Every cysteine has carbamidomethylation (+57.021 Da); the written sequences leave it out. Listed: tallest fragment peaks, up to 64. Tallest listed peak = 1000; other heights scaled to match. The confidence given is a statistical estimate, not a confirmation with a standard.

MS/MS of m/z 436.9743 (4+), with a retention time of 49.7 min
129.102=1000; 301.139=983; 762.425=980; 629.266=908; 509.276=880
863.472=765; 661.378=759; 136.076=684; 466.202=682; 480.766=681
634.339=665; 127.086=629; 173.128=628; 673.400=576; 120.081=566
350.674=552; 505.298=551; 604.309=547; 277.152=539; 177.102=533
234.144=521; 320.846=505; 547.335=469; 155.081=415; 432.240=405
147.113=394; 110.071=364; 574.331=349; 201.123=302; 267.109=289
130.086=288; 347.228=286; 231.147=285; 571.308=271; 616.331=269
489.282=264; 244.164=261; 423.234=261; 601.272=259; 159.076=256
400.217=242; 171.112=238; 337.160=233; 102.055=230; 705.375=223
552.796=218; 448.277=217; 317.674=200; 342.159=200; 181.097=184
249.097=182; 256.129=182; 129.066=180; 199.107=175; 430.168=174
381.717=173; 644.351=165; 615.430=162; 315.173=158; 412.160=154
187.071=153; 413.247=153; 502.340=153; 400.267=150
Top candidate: AQHEYVGPTTNFRPK
Confidence: 99%
Backbone bonds with an ion: 12 of 14
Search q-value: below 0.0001
Protein: E3 ubiquitin-protein ligase TRIM36 (TRIM36, Q9NQ86)
Residues: 194-208
Protein's organism: Homo sapiens
Observed mass: 1743.868 Da
Explained peaks:
m/z 147.113: y1
m/z 244.164: y2
m/z 400.267: y3
m/z 547.335: y4
m/z 661.378: y5
m/z 762.425: y6
m/z 381.717: y6++
m/z 863.472: y7
m/z 432.240: y7++
m/z 480.766: y8++
m/z 320.846: y8+++
m/z 509.276: y9++
m/z 337.160: b3
m/z 466.202: b4
m/z 629.266: b5
m/z 129.102: y1-H2O
m/z 130.086: y1-NH3
m/z 644.351: y5-NH3
m/z 423.234: y7-H2O++
m/z 601.272: a5
m/z 127.086: internal-GP-CO
m/z 155.081: internal-GP
m/z 171.112: internal-PT-CO
m/z 181.097: internal-PT-H2O
m/z 199.107: internal-PT
m/z 249.097: internal-HE-H2O
m/z 256.129: internal-GPT
m/z 267.109: internal-HE
m/z 412.160: internal-HEY-H2O
m/z 430.168: internal-HEY
m/z 102.055: E immonium
m/z 110.071: H immonium
m/z 120.081: F immonium
m/z 136.076: Y immonium

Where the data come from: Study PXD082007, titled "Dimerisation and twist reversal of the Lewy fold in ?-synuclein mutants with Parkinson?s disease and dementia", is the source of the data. Organism: Homo sapiens. The sample: material: brain; extract: sarkosyl-insoluble fraction; clinical group: Parkinson's disease; method: label-free LC-MS/MS, Q Exactive Plus. Cleavage enzyme: trypsin. Method used for fragmentation: HCD.